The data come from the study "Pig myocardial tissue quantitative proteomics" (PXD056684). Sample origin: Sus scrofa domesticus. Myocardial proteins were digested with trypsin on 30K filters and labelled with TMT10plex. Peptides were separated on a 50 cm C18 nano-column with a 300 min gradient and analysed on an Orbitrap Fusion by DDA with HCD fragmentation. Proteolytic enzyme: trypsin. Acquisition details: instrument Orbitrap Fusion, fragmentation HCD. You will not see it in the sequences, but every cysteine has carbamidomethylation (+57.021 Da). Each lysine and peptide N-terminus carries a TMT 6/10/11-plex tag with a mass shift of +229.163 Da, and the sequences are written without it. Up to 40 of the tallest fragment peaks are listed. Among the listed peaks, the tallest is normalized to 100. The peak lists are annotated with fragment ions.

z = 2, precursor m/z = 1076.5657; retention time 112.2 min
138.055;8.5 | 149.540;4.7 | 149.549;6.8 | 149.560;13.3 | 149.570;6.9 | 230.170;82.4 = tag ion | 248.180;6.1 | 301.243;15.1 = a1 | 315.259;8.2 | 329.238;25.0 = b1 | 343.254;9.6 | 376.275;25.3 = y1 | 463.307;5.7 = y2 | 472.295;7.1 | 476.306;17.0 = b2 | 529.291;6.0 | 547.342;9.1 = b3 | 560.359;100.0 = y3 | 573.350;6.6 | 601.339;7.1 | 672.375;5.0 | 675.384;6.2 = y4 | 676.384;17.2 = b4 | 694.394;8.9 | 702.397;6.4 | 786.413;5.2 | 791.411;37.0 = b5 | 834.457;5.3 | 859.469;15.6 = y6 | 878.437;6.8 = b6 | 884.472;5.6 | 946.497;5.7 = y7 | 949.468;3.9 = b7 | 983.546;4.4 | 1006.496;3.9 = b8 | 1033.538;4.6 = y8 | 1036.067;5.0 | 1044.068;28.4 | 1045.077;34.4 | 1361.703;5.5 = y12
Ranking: {"VFAEN[+0.9840]SAGLSSPSDPSK": 0.99}
Modifications: deamidation on N5
Cleavages seen: 15 of 16
Order taken from the database: P12-S13